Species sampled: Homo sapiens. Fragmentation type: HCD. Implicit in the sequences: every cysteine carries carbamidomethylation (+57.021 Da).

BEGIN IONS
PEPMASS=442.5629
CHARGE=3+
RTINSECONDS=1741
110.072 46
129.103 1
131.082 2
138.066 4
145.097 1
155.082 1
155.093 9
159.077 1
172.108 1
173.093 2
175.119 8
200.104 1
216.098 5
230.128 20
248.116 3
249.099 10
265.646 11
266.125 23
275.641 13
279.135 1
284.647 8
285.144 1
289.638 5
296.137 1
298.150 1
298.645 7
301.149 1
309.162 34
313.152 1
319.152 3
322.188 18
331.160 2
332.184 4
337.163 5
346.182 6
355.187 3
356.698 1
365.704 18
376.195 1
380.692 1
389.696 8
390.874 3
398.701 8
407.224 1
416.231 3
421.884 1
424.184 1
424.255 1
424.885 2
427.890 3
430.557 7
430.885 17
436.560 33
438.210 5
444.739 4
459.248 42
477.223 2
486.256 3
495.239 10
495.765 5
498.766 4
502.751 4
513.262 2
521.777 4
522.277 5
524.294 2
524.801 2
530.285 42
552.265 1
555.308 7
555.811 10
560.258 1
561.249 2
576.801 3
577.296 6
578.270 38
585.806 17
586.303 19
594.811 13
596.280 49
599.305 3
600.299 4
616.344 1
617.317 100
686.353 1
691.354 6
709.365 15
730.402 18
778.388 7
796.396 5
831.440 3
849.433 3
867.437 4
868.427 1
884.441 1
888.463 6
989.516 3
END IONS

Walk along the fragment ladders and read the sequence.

For the precursor at m/z 442.5629 in charge state 3+, the neutral mass is 1324.667 Da.

y series | from C-terminus | start H2O + H+ (19.018):
y1 175.119: +156.101 = R
y2 322.188: +147.069 = F
y3 459.248: +137.060 = H
y4 530.285: +71.037 = A
y5 617.317: +87.032 = S
y6 730.402: +113.085 = L/I
y8 888.463: +158.061 = possibly A + S, or G + T
y9 989.516: +101.053 = T
Remainder from the last y ion to MH+: 336.16 = a gap (residues unknown)

The b ladder begins at 1.007 (a proton) and is read from the N-terminus:
b2 266.125: +265.118 = possibly H + Q
b3 337.163: +71.038 = A
b4 438.210: +101.047 = T
b6 596.280: +158.070 = possibly A + S, or G + T
b7 709.365: +113.085 = L/I
b8 796.396: +87.031 = S
b9 867.437: +71.041 = A
From the final b ion to the full peptide (MH+, water subtracted): 440.23 = a gap (residues unknown)

Combined: (265.118 Da)AT(158.070 Da)LSAHFR. These steps give only the mass of each gap. L stands for leucine or isoleucine, which have the same mass.

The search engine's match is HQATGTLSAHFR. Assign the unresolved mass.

265.118 Da is HQ, whose residues add up to 265.117.
158.070 Da is GT, whose residues add up to 158.069.
Whole peptide: calculated 1324.664 Da, measured 1324.667.

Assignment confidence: confident, 99%
Identified fragments: 175.119 is y1 | 322.188 is y2 | 459.248 is y3 | 230.128 is y3(2+) | 530.285 is y4 | 265.646 is y4(2+) | 617.317 is y5 | 309.162 is y5(2+) | 730.402 is y6 | 365.704 is y6(2+) | 416.231 is y7(2+) | 888.463 is y8 | 444.739 is y8(2+) | 989.516 is y9 | 594.811 is y11(2+) | 266.125 is b2 | 337.163 is b3 | 438.210 is b4 | 596.280 is b6 | 298.645 is b6(2+) | 709.365 is b7 | 355.187 is b7(2+) | 796.396 is b8 | 398.701 is b8(2+) | 867.437 is b9 | 502.751 is b10(2+) | 513.262 is y4-17 | 599.305 is y5-18 | 356.698 is y6-18(2+) | 407.224 is y7-18(2+) | 486.256 is y9-18(2+) | 521.777 is y10-18(2+) | 585.806 is y11-18(2+) | 586.303 is y11-17(2+) | 249.099 is b2-17 | 319.152 is b3-18 | 477.223 is b5-18 | 578.270 is b6-18 | 289.638 is b6-18(2+) | 691.354 is b7-18 | 346.182 is b7-18(2+) | 778.388 is b8-18 | 389.696 is b8-18(2+) | 436.560 is precursor-18(3+) | 131.082 is internal-TG-28 | 145.097 is internal-AT-28 | 155.082 is internal-AT-18 | 159.077 is internal-TG | 172.108 is internal-QA-28 | 173.093 is internal-AT | 200.104 is internal-QA | 296.137 is internal-SAH | 301.149 is internal-QAT | 331.160 is internal-ATGT | 110.072 is imm(H) | 522.277 is y10-18(2+)+i